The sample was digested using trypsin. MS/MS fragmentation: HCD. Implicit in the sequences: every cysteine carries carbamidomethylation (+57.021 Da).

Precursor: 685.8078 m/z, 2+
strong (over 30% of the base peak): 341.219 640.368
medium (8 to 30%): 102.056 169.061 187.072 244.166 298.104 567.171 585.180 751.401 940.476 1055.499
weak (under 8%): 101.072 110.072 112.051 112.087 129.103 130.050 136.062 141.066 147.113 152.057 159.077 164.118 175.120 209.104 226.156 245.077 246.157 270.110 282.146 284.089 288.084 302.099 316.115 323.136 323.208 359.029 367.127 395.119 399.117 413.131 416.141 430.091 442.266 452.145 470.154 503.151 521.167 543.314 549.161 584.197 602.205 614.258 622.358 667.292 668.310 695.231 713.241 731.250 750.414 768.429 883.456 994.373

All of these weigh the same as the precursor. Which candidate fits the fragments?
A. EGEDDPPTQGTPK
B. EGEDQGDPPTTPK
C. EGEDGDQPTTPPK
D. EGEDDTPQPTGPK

Chosen: C (EGEDGDQPTTPPK). Match counts for b and y ions: 6 for A, 9 for B, 13 for C and 6 for D.

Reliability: high, 99%
Fragment ions: 341.219 [y3] | 640.368 [y6] | 244.166 [y2] | 298.104 [b3-H2O] | 940.476 [y9] | 1055.499 [y10] | 169.061 [b2-H2O] | 102.056 [a1] | 187.072 [b2] | 751.401 [y7-NH3] | 585.180 [b6-H2O] | 147.113 [y1] | 768.429 [y7] | 442.266 [y4] | 413.131 [b4-H2O] | 883.456 [y8] | 323.208 [y3-H2O] | 129.103 [y1-H2O] | 713.241 [b7-H2O] | 470.154 [b5-H2O] | 159.077 [a2] | 288.084 [internal-DGD] | 750.414 [y7-H2O] | 226.156 [y2-H2O] | 284.089 [internal-GED-H2O] | 316.115 [b3] | 416.141 [internal-DGDQ] | 245.077 [internal-ED] | 302.099 [internal-GED] | 101.072 [immonium Q] | 731.250 [b7] | 622.358 [y6-H2O] | 543.314 [y5]